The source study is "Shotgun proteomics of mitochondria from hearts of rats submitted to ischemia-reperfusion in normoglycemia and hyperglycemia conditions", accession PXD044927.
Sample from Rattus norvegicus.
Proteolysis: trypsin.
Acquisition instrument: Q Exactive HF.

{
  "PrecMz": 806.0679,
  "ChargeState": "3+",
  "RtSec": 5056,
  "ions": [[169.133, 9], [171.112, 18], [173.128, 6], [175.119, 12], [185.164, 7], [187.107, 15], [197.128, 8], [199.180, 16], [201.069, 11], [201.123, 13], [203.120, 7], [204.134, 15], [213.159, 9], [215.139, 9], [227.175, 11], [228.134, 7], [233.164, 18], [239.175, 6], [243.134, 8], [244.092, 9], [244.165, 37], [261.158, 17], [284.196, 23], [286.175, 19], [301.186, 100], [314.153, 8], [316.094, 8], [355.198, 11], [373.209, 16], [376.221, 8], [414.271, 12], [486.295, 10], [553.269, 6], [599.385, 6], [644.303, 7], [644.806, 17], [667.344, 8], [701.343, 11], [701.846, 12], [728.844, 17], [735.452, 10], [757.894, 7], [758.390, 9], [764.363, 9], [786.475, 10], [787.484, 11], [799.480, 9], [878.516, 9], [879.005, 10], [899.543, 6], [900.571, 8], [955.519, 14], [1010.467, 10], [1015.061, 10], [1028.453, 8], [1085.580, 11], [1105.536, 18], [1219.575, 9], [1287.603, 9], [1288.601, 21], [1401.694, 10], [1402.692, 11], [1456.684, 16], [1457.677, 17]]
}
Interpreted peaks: {"y2 +PK": 244.17, "y3 +E": 373.21, "y3++": 187.11, "y5 +FF": 667.34, "y8 +PC[+125.0477]I": 1105.54, "y8++": 553.27, "y9 +N": 1219.58, "y15++": 1010.47, "b2 +GL": 171.11, "b3 +L": 284.20, "y3-H2O": 355.20}
Suggested sequence: GLLLSC[+125.0477]IEDKNPC[+125.0477]IFFEPK
Assignment confidence: highly likely
Modified residues: N-ethylmaleimide on C6 and N-ethylmaleimide on C13 | Precursor mass error: -1.5 ppm | Bond coverage: 8 of 18 | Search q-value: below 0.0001 | Source protein: 2-oxoisovalerate dehydrogenase subunit beta, mitochondrial (Bckdhb, P35738) | Protein positions: 221-239 | Protein's organism: Rattus norvegicus | Precursor neutral mass: 2415.182 Da | Stretches of unproven order: G1-L2, S5-K10, P12-I14, P18-K19